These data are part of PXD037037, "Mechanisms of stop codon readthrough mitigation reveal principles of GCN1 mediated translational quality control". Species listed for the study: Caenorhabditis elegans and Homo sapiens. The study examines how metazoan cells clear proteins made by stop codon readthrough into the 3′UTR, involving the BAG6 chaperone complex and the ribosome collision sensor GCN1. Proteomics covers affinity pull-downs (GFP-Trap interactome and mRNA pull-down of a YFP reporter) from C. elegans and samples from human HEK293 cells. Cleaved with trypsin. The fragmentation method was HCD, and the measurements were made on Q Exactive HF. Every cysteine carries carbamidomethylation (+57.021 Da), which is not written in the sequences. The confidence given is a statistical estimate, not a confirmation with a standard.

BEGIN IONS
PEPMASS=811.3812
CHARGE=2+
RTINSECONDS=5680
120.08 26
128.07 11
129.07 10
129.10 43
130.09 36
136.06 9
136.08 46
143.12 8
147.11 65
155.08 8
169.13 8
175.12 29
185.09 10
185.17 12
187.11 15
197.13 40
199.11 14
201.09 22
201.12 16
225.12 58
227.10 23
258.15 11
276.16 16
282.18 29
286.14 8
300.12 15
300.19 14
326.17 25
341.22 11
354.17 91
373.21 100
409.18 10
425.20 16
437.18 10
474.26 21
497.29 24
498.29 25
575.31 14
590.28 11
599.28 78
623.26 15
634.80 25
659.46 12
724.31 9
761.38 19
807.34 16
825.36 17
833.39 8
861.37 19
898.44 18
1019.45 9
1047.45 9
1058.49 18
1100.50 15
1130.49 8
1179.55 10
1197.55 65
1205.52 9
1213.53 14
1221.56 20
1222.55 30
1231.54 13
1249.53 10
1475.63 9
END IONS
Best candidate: (pyro)-QLEAPSDHWTTPEK [very high]
Modifications: cyclisation to pyroglutamate on the N-terminus; Chemical formula: C72H104N18O25; Calculated monoisotopic mass: 1620.7420 Da; Error: +3.6 ppm; Intensity explained: 68%; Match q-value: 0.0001; Source protein: Eukaryotic translation initiation factor 3 subunit B (eif-3.B, Q9XWI6); Location: 133-146; Organism: Caenorhabditis elegans; Measured neutral mass: 1620.748 Da
Peak assignments: y3 at 373.21, b3 at 354.17, y10++ at 599.28, y10 at 1197.55, y1 at 147.11, b2 at 225.12, y1-H2O at 129.10, a2 at 197.13, y1-NH3 at 130.09, y11++ at 634.80, a3 at 326.17, internal PE at 227.10, internal EA at 201.09, y4 at 474.26, b8 at 861.37, y6 at 761.38, y7 at 898.44, b4 at 425.20, y2 at 276.16, y9 at 1100.50, internal PSDHW at 623.26, internal PSD at 300.12, internal TP at 199.11, y5 at 575.31, b11-H2O at 1231.54, y10-H2O++ at 590.28, y2-H2O at 258.15, y10-H2O at 1179.55, internal PS at 185.09, internal PSDH at 437.18, b11 at 1249.53, b9 at 1047.45, b13 at 1475.63, a9 at 1019.45, b7 at 724.31, b10-H2O at 1130.49